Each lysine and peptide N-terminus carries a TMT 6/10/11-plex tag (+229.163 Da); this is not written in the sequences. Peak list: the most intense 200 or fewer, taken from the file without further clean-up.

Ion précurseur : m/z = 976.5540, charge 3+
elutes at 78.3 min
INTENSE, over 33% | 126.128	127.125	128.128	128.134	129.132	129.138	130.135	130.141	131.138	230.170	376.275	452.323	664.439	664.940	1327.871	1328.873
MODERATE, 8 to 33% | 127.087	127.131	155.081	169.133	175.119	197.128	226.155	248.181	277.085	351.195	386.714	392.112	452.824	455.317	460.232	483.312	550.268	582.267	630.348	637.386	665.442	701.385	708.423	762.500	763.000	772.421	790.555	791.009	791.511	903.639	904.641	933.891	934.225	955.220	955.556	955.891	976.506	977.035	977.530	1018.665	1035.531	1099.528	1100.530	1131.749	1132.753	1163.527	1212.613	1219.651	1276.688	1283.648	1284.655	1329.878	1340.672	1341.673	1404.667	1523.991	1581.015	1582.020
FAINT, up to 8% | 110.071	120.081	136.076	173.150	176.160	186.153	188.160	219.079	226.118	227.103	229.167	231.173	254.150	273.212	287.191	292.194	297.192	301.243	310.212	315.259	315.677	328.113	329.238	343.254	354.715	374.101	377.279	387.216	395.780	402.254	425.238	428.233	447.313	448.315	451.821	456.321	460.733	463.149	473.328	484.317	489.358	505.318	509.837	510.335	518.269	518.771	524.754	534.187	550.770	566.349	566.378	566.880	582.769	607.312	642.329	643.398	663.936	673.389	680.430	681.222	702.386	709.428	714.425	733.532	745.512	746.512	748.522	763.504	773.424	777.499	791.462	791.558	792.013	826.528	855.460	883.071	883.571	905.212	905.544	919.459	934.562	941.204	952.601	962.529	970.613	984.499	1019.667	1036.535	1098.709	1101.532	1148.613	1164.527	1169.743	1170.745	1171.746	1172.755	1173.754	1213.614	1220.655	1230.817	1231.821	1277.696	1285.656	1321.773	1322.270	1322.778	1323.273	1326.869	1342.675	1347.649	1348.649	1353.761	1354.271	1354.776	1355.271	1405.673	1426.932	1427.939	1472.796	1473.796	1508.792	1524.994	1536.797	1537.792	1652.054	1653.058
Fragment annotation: 126.13 -> reporter, 127.09 -> int. GP-CO, 127.13 -> reporter, 127.13 -> reporter, 128.13 -> reporter, 128.13 -> reporter, 129.13 -> reporter, 129.14 -> reporter, 130.14 -> reporter, 130.14 -> reporter, 131.14 -> reporter, 155.08 -> int. GP, 169.13 -> int. PV-CO, 197.13 -> int. PV, 219.08 -> int. M(ox)A, 226.12 -> int. AGP, 230.17 -> whole tag, 231.17 -> whole tag 13C, 254.15 -> int. GPV, 277.09 -> int. M(ox)E, 287.19 -> b1, 310.21 -> int. PVL, 374.10 -> int. M(ox)ED-H2O, 376.28 -> y1, 377.28 -> y1 13C, 392.11 -> int. M(ox)ED, 395.78 -> y3^2, 425.24 -> int. PVLD, 452.32 -> y4^2, 452.82 -> y4^2 13C, 455.32 -> a3, 456.32 -> a3 13C, 463.15 -> int. AM(ox)ED, 483.31 -> b3, 484.32 -> b3 13C, 509.84 -> y5^2, 510.34 -> y5^2 13C, 566.35 -> b4-CH4SO, 566.38 -> y6^2, 566.88 -> y6^2 13C, 630.35 -> b4, 637.39 -> b5-CH4SO, 643.40 -> int. DLGK, 664.44 -> y8^2, 664.94 -> y8^2 13C, 665.44 -> y8^2 13C2, 673.39 -> a5, 701.39 -> b5, 702.39 -> b5 13C, 708.42 -> b6-CH4SO, 709.43 -> b6-CH4SO 13C, 733.53 -> y2, 762.50 -> y10^2, 763.00 -> y10^2 13C, 763.50 -> y10^2 13C2, 772.42 -> b6, 773.42 -> b6 13C, 790.56 -> y3, 791.01 -> y11^2, 791.51 -> y11^2 13C, 792.01 -> y11^2 13C2, 826.53 -> y12^2, 855.46 -> b7-CH4SO, 883.07 -> y13^2, 883.57 -> y13^2 13C, 903.64 -> y4, 904.64 -> y4 13C, 919.46 -> b7, 955.22 -> prec-CH4SO^3, 955.56 -> prec-CH4SO^3 13C, 955.89 -> prec-CH4SO^3 13C2, 984.50 -> b8-CH4SO, 1018.67 -> y5, 1019.67 -> y5 13C, 1099.53 -> b9-CH4SO, 1100.53 -> b9-CH4SO 13C, 1101.53 -> b9-CH4SO 13C2, 1131.75 -> y6, 1132.75 -> y6 13C, 1163.53 -> b9, 1164.53 -> b9 13C, 1212.61 -> b10-CH4SO, 1213.61 -> b10-CH4SO 13C, 1230.82 -> y7, 1231.82 -> y7 13C, 1276.69 -> b21^2, 1283.65 -> b11-CH4SO, 1284.66 -> b11-CH4SO 13C, 1285.66 -> b11-CH4SO 13C2, 1327.87 -> y8, 1328.87 -> y8 13C, 1329.88 -> y8 13C2, 1340.67 -> b12-CH4SO, 1341.67 -> b12-CH4SO 13C, 1342.68 -> b12-CH4SO 13C2, 1347.65 -> b11, 1348.65 -> b11 13C, 1404.67 -> b12, 1405.67 -> b12 13C, 1426.93 -> y9, 1427.94 -> y9 13C, 1523.99 -> y10, 1524.99 -> y10 13C, 1536.80 -> b14-CH4SO, 1537.79 -> b14-CH4SO 13C, 1581.02 -> y11, 1582.02 -> y11 13C, 1652.05 -> y12, 1653.06 -> y12 13C
Top hit: GPVM(ox)AAM(ox)EDLAGPVPVLDLGKK (prob. 99%)
Chemical formula: C122[13C]12H226N27[15N]3O37S2; Calculated monoisotopic mass: 2926.6480 Da; Mass error: -2.7 ppm; Backbone bonds with an ion: 19 of 21; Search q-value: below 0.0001; Protein: Myozenin 3 (MYOZ3, F7CA91); Position in protein: 8-29; Organism: Equus caballus; Measured neutral mass: 2926.640 Da

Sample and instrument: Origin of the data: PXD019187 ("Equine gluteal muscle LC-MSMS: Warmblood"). The sample originates from Equus caballus. The sample: strain: Warmblood; material: gluteus medius muscle; mixed groups: myofibrillar myopathy and control horses in one TMT10 set; extract: RIPA buffer protein extract, tryptic peptides. Proteolysis was carried out with trypsin. Spectrometer: Q Exactive HF.